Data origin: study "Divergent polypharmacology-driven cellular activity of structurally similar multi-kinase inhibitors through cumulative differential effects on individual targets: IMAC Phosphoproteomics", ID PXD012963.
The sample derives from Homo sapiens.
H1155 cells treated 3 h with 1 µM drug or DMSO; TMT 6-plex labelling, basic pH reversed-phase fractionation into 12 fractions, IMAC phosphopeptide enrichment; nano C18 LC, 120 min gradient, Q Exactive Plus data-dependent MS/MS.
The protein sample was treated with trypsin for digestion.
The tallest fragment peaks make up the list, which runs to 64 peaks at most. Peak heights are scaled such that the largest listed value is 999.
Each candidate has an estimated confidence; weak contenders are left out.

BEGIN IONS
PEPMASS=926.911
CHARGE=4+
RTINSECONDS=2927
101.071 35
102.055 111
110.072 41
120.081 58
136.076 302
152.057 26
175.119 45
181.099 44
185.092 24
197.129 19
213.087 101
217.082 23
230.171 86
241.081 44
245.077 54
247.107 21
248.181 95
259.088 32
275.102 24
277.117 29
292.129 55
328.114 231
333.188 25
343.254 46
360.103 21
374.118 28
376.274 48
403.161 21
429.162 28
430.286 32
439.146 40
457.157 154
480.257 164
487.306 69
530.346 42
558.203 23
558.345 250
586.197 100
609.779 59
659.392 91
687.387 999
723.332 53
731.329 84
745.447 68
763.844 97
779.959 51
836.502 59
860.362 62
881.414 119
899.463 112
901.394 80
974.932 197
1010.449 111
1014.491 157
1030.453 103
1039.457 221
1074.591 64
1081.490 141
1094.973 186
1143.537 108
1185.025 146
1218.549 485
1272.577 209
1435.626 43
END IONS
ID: [TMT6plex]-LSGAEPDDEEYQEFEEM[Oxidation]LEHAESAQDFASR
Confidence: high
Modifications: a TMT 6/10/11-plex tag on the N-terminus and oxidation on M17; Chemical formula: C154[13C]4H231N38[15N]O62S; Calculated monoisotopic mass: 3703.5947 Da; Cleavages seen: 16 of 29; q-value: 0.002; Measured neutral mass: 3703.615 Da; Order taken from the database: P6-D7, Y11-E19, S23-D26, A28-S29
Annotated peaks:
| m/z | ion |
|---|---|
| 175.119 | y1+ |
| 333.188 | y3+ |
| 480.257 | y4+ |
| 881.414 | y8+ |
| 1010.449 | y9+ |
| 1081.490 | y10+ |
| 1218.549 | y11+ |
| 609.779 | y11++ |
| 343.254 | b1+ |
| 430.286 | b2+ |
| 487.306 | b3+ |
| 558.345 | b4+ |
| 687.387 | b5+ |
| 899.463 | b7+ |
| 1014.491 | b8+ |
| 1143.537 | b9+ |
| 1272.577 | b10+ |
| 860.362 | y15-NH3++ |
| 530.346 | a4+ |
| 659.392 | a5+ |
| 185.092 | internal-PD-CO |
| 213.087 | internal-PD |
| 217.082 | internal-ES |
| 245.077 | internal-DE |
| 277.117 | internal-EF |
| 292.129 | internal-YQ |
| 328.114 | internal-PDD |
| 360.103 | internal-DDE |
| 374.118 | internal-DEE |
| 457.157 | internal-EPDD |
| 586.197 | internal-PDDEE |
| 101.071 | Imm-Q |
| 102.055 | Imm-E |
| 110.072 | Imm-H |
| 120.081 | Imm-F |
| 136.076 | Imm-Y |
| 230.171 | whole tag |